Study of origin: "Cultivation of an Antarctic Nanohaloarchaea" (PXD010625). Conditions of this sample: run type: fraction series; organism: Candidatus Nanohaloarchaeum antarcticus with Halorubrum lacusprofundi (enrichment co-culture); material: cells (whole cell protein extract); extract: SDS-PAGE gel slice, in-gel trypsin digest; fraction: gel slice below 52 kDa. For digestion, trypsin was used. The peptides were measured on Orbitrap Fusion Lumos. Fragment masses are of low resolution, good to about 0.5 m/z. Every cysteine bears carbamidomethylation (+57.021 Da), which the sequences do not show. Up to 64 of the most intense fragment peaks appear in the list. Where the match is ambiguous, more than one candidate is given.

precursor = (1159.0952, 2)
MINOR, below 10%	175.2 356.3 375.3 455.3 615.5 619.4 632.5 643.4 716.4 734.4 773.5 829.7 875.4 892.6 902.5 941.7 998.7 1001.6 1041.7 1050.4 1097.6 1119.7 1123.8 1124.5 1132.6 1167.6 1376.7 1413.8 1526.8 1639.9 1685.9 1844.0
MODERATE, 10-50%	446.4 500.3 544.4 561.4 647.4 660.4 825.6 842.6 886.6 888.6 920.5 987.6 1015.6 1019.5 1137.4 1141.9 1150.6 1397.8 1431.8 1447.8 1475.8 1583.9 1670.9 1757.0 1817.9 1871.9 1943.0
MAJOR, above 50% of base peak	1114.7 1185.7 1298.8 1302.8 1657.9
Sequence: AFRGEVPEEPYTVPIGEAVTR
Estimated confidence: 99%
Other contenders: nothing close
Mods: none; Chemical formula: C104H161N27O33; Precursor mass error: +0.4 ppm; Bonds covered: 10 of 20; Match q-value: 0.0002; Measured neutral mass: 2316.176 Da; Order not fixed by the main ion series: F2-E5, P7-E8, P10-T12, P14-I15, G16-E17, A18-T20
Ions assigned: {"175.2": "y1", "375.3": "y3 or b3", "446.4": "y4", "544.4": "b5-NH3", "561.4": "b5", "615.5": "y6-NH3", "632.5": "y6", "643.4": "b6-NH3", "660.4": "b6", "716.4": "y13++", "825.6": "y8-NH3", "829.7": "y15++", "842.6": "y8", "886.6": "b8", "941.7": "y9", "987.6": "a9", "998.7": "b9-NH3", "1015.6": "b9", "1114.7": "y20-H2O++", "1123.8": "y20++", "1302.8": "y12", "1376.7": "b12", "1413.8": "y13-H2O", "1431.8": "y13", "1447.8": "a13", "1475.8": "b13", "1639.9": "y15-H2O", "1657.9": "y15", "1685.9": "b15", "1757.0": "y16", "1844.0": "a17", "1871.9": "b17", "1943.0": "y18 or b18"}